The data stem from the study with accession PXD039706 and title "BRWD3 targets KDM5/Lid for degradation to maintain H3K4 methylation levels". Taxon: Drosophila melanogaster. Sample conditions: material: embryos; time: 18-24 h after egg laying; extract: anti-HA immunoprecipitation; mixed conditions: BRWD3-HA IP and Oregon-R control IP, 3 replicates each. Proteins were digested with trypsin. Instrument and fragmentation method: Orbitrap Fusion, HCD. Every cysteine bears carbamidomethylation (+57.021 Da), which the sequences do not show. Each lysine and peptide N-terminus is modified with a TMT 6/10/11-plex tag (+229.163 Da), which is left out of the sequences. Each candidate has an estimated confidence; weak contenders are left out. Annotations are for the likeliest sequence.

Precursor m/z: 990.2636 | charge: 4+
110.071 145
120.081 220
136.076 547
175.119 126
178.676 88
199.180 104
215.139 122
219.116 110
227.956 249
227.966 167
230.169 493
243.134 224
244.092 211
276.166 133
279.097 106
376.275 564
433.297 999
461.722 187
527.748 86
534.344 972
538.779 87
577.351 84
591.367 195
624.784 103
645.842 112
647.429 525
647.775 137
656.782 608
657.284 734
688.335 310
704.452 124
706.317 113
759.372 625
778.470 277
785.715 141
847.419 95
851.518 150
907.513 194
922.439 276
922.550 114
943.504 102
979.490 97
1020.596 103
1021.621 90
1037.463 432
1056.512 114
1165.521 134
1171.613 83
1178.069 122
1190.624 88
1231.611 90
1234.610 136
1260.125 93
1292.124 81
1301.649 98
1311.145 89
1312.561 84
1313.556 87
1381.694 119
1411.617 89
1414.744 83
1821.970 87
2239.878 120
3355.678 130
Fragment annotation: [(136.08, "imm. Y"), (215.14, "int. LT"), (230.17, "cleaved tag"), (243.13, "int. IE"), (244.09, "int. DQ"), (279.10, "int. YD"), (376.28, "y1+"), (433.30, "y2+"), (534.34, "y3+"), (647.43, "y4+"), (688.34, "b4+"), (759.37, "b5+"), (778.47, "y5+"), (907.51, "y6+"), (922.44, "b6+"), (1020.60, "y7+"), (1037.46, "b7+"), (1056.51, "b14++"), (1165.52, "b8+"), (1312.56, "b9+"), (1313.56, "b9+ M+1"), (1411.62, "b10+")]
Putative peptide: EVDDAYDQM(ox)VIDDKNQIDTAALIEMLTGK
Conf.: 99%
Modifications: oxidation on M9 | Molecular formula: C162[13C]12H284N37[15N]3O59S2 | Calculated monoisotopic mass: 3957.0207 Da | Error: +1.2 ppm | Intensity explained: 55% | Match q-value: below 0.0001 | Measured neutral mass: 3957.025 Da | Stretches of unproven order: E1-D4, I11-K14, N15-L22